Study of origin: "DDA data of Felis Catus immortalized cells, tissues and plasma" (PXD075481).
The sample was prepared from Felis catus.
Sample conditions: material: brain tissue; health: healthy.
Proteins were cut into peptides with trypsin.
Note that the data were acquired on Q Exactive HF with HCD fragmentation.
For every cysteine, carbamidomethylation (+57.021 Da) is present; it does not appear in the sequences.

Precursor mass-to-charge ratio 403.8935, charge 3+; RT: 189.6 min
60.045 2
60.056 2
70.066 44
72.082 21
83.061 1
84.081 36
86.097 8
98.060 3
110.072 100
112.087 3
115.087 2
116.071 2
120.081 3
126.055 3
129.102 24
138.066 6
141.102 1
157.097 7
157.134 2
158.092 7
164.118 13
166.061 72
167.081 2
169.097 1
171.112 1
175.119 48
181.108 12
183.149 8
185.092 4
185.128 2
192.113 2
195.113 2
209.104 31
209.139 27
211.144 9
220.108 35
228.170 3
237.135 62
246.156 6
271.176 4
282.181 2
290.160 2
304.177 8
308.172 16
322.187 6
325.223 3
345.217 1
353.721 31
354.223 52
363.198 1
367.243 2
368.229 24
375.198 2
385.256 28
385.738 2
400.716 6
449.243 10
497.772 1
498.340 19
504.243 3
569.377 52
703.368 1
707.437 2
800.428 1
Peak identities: 175.119 -> y1 +R | 246.156 -> y2 +A | 375.198 -> y3 +E | 504.243 -> y4 +E | 703.368 -> y6 +AK | 800.428 -> y7 +P | 400.716 -> y7^2 | 449.243 -> y8^2 +P | 497.772 -> y9^2 +P | 157.097 -> b3^2 +KSP | 353.721 -> b7^2 | 158.092 -> y1-17 | 60.045 -> imm(S) | 70.066 -> imm(P) | 84.081 -> imm(K-17) | 112.087 -> imm(R-17)
Best match: KSPPPAKEEAR
Estimated probability: 0.99
Calculated monoisotopic mass: 1208.6513 Da
Error: +6.1 ppm
Share of listed intensity explained: 23%
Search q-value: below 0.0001
From protein: NAD-dependent protein deacetylase sirtuin-2 (SIRT2, A0ABI8A887)
Location: 416-426
Species: Felis catus
Another precursor seems to contribute: VHAIPLR/2 at m/z 403.26, with 237.135 -> b2 | 308.172 -> b3 | 385.256 -> y3 | 498.340 -> y4 | 569.377 -> y5